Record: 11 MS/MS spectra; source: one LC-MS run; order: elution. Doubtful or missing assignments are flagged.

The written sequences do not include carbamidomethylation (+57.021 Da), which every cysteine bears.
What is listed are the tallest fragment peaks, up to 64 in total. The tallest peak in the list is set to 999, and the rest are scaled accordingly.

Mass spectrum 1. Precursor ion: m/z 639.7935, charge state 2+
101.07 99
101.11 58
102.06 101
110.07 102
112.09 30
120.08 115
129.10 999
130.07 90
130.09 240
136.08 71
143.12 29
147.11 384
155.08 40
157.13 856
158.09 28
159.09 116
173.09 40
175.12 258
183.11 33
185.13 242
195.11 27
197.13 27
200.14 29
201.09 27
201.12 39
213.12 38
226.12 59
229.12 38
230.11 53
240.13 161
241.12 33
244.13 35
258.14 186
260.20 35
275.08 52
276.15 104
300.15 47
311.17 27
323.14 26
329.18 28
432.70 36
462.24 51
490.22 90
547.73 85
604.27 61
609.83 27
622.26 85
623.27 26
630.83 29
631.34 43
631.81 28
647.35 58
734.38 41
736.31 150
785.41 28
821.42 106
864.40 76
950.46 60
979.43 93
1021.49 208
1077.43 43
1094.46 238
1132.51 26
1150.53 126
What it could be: {"ALDDKNCWEK": "99%"}
Formula: C54H83N15O19S
Monoisotopic mass: 1277.5710 Da
Intensity explained: 66%
From protein: Coatomer subunit alpha (COPA, P53621)
Neutral mass: 1277.572 Da
Identified fragments:
147.11: y1
276.15: y2
462.24: y3
622.26: y4
736.31: y5
864.40: y6
432.70: y6++
979.43: y7
490.22: y7++
1094.46: y8
547.73: y8++
604.27: y9++
185.13: b2
300.15: b3
129.10: y1-H2O
130.09: y1-NH3
258.14: y2-H2O
1077.43: y8-NH3
157.13: a2
201.12: internal LD-CO
229.12: internal LD
244.13: internal DK
275.08: internal NC
101.11: imm. K
102.06: imm. E
159.09: imm. W

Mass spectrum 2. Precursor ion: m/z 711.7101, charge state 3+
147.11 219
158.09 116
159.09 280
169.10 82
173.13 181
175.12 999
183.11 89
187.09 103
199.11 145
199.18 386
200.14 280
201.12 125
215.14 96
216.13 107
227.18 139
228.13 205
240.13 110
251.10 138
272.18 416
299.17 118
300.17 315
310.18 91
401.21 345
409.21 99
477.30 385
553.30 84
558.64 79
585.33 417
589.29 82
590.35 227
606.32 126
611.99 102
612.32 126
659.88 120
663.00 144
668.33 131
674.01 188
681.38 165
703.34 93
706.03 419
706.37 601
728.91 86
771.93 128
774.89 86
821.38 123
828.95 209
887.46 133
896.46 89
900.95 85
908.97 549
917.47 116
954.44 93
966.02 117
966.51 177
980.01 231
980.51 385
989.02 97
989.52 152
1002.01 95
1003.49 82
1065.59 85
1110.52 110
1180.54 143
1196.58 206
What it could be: {"LWCNSHRPELVRPALER": "90%"}
Formula: C93H149N31O25S
Monoisotopic mass: 2132.1062 Da
Intensity explained: 56%
From protein: Aldo-keto reductase family 1 member C1 (AKR1C1, Q04828)
Neutral mass: 2132.108 Da
Identified fragments:
175.12: y1
585.33: y5
477.30: y8++
590.35: y10++
558.64: y14+++
611.99: y15+++
674.01: y16+++
300.17: b2
954.44: b7
1180.54: b9
774.89: b12++
980.01: b16++
158.09: y1-NH3
1065.59: y9-NH3
659.88: y11-NH3++
771.93: y13-NH3++
828.95: y14-NH3++
908.97: y15-NH3++
1002.01: y16-NH3++
272.18: a2
706.03: precursor-NH3+++
169.10: internal PA
159.09: imm. W
612.32: y15+++ isotope
706.37: precursor-NH3+++ isotope
980.51: b16++ isotope

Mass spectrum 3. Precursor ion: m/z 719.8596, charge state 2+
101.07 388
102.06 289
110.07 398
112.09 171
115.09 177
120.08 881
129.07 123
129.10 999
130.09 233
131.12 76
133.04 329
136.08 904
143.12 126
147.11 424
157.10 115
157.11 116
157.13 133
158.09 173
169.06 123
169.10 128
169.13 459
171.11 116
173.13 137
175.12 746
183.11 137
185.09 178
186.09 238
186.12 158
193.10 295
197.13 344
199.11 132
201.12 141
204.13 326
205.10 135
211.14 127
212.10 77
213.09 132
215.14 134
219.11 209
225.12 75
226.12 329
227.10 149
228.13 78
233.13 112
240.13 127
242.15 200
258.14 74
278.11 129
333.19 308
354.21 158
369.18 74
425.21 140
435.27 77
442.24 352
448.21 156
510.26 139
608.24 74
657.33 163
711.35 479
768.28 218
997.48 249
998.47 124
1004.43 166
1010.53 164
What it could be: {"RGLDVSSCEIFR": "90%"}
Formula: C60H99N19O20S
Monoisotopic mass: 1437.7034 Da
Intensity explained: 28%
From protein: Coronin-2A (CORO2A, Q92828)
Neutral mass: 1437.705 Da
Identified fragments:
175.12: y1
435.27: y3
997.48: y8
442.24: b4
1004.43: b9
157.11: y1-H2O
158.09: y1-NH3
425.21: b4-NH3
711.35: precursor-NH3++
102.06: imm. E
112.09: imm. R-NH3
120.08: imm. F
133.04: imm. C(cam)

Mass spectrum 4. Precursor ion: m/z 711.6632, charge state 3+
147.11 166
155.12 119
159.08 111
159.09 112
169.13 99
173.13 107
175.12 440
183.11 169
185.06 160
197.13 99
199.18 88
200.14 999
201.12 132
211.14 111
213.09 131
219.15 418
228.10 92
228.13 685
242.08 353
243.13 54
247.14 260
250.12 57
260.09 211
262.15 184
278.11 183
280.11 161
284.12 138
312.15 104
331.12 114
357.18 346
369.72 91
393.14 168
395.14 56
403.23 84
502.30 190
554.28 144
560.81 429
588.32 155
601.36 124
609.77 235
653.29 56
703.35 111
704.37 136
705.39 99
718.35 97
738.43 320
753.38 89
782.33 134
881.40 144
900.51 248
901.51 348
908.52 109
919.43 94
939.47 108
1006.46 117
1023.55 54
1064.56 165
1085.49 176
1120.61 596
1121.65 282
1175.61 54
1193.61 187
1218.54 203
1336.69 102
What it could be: unassigned
Neutral mass: 2131.968 Da

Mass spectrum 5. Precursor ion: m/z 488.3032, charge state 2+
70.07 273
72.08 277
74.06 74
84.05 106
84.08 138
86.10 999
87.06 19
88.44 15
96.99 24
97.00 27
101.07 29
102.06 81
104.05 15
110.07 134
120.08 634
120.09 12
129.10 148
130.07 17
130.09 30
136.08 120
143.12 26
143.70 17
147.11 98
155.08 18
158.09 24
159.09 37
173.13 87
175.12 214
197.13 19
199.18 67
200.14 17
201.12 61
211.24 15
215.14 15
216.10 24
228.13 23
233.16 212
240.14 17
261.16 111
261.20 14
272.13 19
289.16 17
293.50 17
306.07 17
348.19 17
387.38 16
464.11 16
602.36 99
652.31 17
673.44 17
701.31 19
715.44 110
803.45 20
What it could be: {"FLLLSINR": "35%"}
Neutral mass: 974.592 Da
Identified fragments:
175.12: y1
289.16: y2
602.36: y5
715.44: y6
261.16: b2
158.09: y1-NH3
272.13: y2-NH3
233.16: a2
173.13: internal LS-CO
200.14: internal IN-CO
201.12: internal LS
228.13: internal IN
86.10: imm. L/I
87.06: imm. N
120.08: imm. F

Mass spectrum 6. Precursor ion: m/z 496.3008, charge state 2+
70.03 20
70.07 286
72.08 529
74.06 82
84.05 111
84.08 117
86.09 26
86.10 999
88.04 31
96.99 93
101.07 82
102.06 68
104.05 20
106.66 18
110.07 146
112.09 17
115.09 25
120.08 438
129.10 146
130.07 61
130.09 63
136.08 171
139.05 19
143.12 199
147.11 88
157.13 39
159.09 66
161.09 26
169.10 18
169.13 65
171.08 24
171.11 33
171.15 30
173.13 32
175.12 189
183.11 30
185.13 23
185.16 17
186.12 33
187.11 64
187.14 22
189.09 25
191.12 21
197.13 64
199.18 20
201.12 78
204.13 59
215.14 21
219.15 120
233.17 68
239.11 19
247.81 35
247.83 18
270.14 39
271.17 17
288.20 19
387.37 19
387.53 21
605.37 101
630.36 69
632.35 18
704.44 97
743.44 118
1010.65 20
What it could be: {"TSVVGLFLR": "98%"}
Formula: C46H78N12O12
Monoisotopic mass: 990.5862 Da
Intensity explained: 52%
From protein: Anaphase-promoting complex subunit 5 (ANAPC5, Q9UJX4)
Neutral mass: 990.587 Da
Identified fragments:
175.12: y1
288.20: y2
605.37: y5
704.44: y6
189.09: b2
271.17: y2-NH3
171.08: b2-H2O
270.14: b3-H2O
74.06: a1
161.09: a2
143.12: internal GL-CO
169.10: internal SV-H2O
171.11: internal GL
187.11: internal SV
72.08: imm. V
86.10: imm. L/I
112.09: imm. R-NH3
120.08: imm. F

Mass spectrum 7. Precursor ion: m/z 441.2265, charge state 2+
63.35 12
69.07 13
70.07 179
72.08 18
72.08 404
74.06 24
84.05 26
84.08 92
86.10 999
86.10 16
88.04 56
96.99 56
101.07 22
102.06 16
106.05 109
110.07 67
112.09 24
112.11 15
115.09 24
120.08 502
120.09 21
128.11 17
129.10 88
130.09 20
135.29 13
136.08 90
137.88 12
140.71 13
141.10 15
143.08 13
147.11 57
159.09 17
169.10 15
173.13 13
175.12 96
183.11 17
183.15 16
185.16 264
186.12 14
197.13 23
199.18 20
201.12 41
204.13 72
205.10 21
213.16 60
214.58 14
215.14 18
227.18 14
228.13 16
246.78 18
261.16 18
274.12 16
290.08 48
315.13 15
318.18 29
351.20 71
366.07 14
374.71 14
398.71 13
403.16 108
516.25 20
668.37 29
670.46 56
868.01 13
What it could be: no peptide assigned
Neutral mass: 880.438 Da

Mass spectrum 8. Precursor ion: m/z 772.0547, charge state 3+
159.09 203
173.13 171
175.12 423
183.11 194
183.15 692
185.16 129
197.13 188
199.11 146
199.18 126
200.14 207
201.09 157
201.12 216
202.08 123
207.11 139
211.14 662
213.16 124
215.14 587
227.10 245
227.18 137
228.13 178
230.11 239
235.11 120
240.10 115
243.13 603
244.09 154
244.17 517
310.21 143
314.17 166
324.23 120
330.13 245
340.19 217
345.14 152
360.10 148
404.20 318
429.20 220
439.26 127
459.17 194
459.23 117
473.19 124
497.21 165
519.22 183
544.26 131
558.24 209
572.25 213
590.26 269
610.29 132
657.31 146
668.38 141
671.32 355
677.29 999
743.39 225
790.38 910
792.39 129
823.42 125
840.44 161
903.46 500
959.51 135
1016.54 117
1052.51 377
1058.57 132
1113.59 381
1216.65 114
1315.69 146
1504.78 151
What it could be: {"IEDDVVVTQDSPLILSADCPK": "99%"}
Formula: C99H164N24O37S
Monoisotopic mass: 2313.1410 Da
Intensity explained: 48%
From protein: Xaa-Pro aminopeptidase 3 (XPNPEP3, Q9NQH7)
Neutral mass: 2313.142 Da
Identified fragments:
244.17: y2
404.20: y3
519.22: y4
590.26: y5
677.29: y6
790.38: y7
903.46: y8
1016.54: y9
1113.59: y10
243.13: b2
473.19: b4
572.25: b5
671.32: b6
215.14: a2
544.26: a5
314.17: internal DVV
324.23: internal PLI
330.13: internal DDV
345.14: internal TQD
360.10: internal EDD
429.20: internal DDVV
459.17: internal EDDV

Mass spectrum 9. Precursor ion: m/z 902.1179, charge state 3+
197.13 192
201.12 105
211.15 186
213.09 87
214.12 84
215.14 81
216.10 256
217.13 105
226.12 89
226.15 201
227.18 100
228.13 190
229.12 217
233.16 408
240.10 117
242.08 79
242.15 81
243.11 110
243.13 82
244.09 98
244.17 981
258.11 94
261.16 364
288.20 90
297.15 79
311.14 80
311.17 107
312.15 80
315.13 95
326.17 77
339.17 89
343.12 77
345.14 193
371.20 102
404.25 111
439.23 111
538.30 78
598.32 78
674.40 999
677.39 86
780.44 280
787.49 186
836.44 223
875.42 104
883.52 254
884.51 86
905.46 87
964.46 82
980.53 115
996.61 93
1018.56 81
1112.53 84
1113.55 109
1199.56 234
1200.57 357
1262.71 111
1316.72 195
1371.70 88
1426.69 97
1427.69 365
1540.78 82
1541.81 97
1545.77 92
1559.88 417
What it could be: {"GDSTGEAGAGGGVEPSLEHLLDIQGLPK": "60%"}
Neutral mass: 2703.332 Da
Identified fragments:
244.17: y2
883.52: y8
996.61: y9
1262.71: y11
1559.88: y14
780.44: y14++
226.15: y2-H2O
836.44: y15-NH3++
242.08: b3-H2O
343.12: b4-H2O
214.12: internal GGV
240.10: internal GEA-H2O
243.11: internal GAGG
258.11: internal GEA
315.13: internal GEAG
326.17: internal VEP

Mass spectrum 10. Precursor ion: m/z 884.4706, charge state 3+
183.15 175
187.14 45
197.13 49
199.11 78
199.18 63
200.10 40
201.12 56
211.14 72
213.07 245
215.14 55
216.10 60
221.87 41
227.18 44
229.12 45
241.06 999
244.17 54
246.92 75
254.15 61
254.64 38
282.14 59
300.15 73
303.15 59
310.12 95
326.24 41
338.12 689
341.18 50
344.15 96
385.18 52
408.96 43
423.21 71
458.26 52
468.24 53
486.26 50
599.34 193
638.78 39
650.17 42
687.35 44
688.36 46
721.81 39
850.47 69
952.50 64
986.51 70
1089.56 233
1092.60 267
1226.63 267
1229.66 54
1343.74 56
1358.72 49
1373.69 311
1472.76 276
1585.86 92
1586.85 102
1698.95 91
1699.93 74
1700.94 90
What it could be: {"CPPLPTTSVIIVFHNEAWSTLLR": "90%"}
Formula: C122H191N31O33S
Monoisotopic mass: 2650.3941 Da
Intensity explained: 31%
From protein: Polypeptide N-acetylgalactosaminyltransferase 3 (GALNT3, Q14435)
Neutral mass: 2650.390 Da
Identified fragments:
1089.56: y9
1226.63: y10
1373.69: y11
687.35: y11++
1472.76: y12
1585.86: y13
1698.95: y14
1092.60: y19++
282.14: internal PTT-H2O
300.15: internal PTT
326.24: internal VII
486.26: internal PTTSV
599.34: internal PTTSVI

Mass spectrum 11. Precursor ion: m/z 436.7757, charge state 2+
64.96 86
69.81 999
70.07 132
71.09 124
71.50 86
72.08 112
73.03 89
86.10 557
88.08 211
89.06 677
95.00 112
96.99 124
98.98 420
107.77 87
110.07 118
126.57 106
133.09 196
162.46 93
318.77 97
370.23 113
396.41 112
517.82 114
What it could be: {"NRVKSLR": "60%"}
Neutral mass: 871.537 Da
Identified fragments:
370.23: b3
72.08: imm. V
86.10: imm. L/I

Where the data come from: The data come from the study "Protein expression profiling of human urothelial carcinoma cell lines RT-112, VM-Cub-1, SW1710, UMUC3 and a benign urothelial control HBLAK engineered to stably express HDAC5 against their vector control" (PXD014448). The sample material stems from Homo sapiens. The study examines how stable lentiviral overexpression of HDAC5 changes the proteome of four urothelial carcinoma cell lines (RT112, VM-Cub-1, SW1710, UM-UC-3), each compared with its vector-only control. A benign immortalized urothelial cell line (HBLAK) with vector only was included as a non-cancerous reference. Conditions of this sample: strain: RT-112; material: cultured cells; genotype: empty vector control; health: urothelial carcinoma; medium: DMEM GlutaMAX with 10% fetal calf serum. Digest: trypsin. Instrument: Q Exactive (fragmentation by HCD).